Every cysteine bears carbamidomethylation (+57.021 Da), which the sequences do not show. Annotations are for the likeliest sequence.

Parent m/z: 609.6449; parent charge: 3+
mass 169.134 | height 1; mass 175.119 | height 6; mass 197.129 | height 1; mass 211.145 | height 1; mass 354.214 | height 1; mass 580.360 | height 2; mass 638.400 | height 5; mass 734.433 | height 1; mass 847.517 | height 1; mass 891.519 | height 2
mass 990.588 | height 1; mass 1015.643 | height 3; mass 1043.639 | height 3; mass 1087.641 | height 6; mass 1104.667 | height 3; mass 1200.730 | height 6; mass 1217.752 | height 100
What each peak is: 175.12 is y1+ +R
Best match: EITLAEHEM[+15.9949]PGLMAIR
Estimated confidence: very weak, 35%
Competing matches: EITLAEHEMPGLM[+15.9949]AIR [very weak, 20%]; other [weak, 45%]
Measured neutral mass: 1825.913 Da

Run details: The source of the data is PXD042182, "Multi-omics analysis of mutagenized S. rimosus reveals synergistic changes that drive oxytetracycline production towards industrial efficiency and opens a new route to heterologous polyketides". Sample organism: Streptomyces rimosus subsp. rimosus. The sample: material: cells. Cleavage enzyme: trypsin. The data come from Q Exactive HF. Fragments with a clear isotope pattern were recalculated as singly charged ions.